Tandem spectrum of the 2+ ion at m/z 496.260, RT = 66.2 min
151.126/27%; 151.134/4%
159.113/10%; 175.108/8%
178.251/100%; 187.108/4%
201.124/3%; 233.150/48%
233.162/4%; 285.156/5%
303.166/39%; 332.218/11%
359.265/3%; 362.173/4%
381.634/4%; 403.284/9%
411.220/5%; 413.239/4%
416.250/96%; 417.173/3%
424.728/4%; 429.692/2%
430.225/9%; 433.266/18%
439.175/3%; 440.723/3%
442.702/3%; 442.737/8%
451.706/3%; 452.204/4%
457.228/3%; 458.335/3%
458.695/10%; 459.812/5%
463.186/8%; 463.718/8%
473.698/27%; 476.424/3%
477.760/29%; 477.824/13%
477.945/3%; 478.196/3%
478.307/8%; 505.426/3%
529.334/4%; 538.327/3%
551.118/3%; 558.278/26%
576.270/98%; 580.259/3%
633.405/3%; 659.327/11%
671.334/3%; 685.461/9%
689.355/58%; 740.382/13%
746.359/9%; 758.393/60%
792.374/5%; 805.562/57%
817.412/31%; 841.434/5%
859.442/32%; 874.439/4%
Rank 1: SVM(ox)ELLQGV (0.99)
Modified residues: oxidation on M3 | Cleavages seen: 6 of 8 | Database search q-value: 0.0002 | Source protein: Tripartite motif-containing protein 5 (TRIM5, Q9C035) | Position in protein: 242-250 | Measured neutral mass: 990.505 Da
Interpreted peaks:
- 175.11: y2
- 303.17: y3
- 416.25: y4
- 529.33: y5
- 187.11: b2
- 463.19: b4
- 576.27: b5
- 689.36: b6
- 817.41: b7
- 874.44: b8
- 285.16: y3-H2O
- 159.11: a2
Likely interfering peptide: LLDDTTVTL (2+), giving y2 233.15, y3 332.22, y4 433.27, b4 457.23, b5 558.28, b6 659.33, b7 758.39, b8 859.44

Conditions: The sample was prepared from Homo sapiens. The sample: strain: JY cell line. The samples were not digested with a protease. Fragmentation was carried out by CID.